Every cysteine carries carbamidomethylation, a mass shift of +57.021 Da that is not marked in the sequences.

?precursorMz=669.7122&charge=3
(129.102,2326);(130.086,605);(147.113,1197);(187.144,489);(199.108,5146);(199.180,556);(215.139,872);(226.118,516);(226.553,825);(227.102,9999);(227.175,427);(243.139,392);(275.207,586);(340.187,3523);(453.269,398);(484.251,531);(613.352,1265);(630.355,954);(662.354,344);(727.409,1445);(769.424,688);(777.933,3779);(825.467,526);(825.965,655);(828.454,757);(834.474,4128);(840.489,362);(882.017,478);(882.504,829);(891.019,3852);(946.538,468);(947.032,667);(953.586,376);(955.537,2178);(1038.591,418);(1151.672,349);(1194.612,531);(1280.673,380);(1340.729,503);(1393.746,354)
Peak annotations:
- 129.102: y1-H2O
- 130.086: y1-NH3
- 147.113: y1
- 187.144: internal LT-CO
- 199.108: a2
- 199.180: internal IL-CO
- 215.139: internal LT
- 227.102: b2
- 227.175: internal IL
- 275.207: y2
- 340.187: b3
- 453.269: b4
- 484.251: internal PGSNK
- 613.352: y11++
- 630.355: y6
- 662.354: y12-NH3++
- 727.409: y13++
- 769.424: y14-NH3++
- 777.933: y14++
- 825.467: y15-H2O++
- 825.965: y15-NH3++
- 828.454: y8
- 834.474: y15++
- 882.017: y16-H2O++
- 882.504: y16-NH3++
- 891.019: y16++
- 946.538: y17-H2O++
- 947.032: y17-NH3++
- 955.537: y17++
- 1340.729: y12
Peptide: PEILTIDQLRPTPGSNKK (near certain)
Modified residues: none | Calculated monoisotopic mass: 2006.1160 Da | Precursor mass error: -0.6 ppm | Share of listed intensity explained: 92% | Backbone bonds with an ion: 11 of 17 | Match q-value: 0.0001

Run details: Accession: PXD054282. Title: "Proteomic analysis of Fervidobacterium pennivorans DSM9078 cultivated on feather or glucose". The sample was prepared from Fervidobacterium pennivorans DSM 9078. Recorded for this sample: strain: DSM 9078; genome: CP003260. Proteolysis was carried out with trypsin. The mass spectrometer was Orbitrap Exploris 480.